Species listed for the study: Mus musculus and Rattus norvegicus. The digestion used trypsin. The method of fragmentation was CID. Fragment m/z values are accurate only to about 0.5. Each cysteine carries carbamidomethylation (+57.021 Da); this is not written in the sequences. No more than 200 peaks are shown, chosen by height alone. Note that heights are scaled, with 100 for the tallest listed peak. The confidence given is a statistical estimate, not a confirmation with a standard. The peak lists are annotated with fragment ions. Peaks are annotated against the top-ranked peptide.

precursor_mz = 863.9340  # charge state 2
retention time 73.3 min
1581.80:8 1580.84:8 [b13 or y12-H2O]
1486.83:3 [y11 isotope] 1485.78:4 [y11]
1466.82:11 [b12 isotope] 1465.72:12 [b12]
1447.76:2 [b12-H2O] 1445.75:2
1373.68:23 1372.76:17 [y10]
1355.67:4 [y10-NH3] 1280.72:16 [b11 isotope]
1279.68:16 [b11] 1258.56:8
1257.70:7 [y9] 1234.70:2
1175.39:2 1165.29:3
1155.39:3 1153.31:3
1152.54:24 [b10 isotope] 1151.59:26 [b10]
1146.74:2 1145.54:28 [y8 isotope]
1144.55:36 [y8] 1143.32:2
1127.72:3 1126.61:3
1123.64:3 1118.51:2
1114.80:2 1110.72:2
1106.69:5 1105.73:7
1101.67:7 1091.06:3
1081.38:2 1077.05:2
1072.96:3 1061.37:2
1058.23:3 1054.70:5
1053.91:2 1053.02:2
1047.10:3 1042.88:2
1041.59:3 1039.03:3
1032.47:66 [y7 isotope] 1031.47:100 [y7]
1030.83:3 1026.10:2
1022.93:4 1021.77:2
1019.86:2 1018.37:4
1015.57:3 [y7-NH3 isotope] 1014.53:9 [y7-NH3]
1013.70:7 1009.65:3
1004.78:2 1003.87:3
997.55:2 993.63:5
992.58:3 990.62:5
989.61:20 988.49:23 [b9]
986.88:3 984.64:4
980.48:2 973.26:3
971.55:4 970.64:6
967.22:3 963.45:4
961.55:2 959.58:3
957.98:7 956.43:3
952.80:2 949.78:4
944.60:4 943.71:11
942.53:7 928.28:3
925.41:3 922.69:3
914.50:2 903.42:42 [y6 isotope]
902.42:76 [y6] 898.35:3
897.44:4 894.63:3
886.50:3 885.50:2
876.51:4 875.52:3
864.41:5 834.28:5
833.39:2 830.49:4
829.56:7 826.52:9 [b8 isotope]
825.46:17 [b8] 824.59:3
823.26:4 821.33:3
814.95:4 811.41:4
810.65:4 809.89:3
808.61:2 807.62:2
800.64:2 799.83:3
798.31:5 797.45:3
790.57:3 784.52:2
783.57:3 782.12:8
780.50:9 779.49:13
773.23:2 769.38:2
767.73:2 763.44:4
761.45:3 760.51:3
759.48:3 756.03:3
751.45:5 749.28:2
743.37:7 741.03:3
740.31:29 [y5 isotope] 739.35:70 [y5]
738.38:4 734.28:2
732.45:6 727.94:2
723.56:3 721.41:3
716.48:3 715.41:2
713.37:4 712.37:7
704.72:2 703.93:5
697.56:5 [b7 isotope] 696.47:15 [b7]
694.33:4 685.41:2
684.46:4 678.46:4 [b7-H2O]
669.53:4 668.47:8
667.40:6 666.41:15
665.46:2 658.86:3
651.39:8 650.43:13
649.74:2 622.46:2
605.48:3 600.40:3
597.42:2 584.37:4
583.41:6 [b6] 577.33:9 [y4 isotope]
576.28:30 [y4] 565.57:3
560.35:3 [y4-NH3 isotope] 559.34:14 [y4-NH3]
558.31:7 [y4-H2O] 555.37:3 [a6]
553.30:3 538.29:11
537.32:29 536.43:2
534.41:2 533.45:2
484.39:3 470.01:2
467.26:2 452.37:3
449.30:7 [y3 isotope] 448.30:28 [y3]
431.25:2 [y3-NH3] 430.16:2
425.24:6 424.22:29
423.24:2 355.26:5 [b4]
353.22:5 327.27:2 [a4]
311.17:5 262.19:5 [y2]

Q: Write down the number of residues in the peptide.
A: Length: 14 residues.

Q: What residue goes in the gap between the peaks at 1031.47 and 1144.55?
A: The difference is 113.08, which corresponds to leucine or isoleucine (L/I), residue mass 113.08.

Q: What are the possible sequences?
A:
1. GALLS[Formyl]LIEYYQWDK, 85%
2. something unlisted, 15%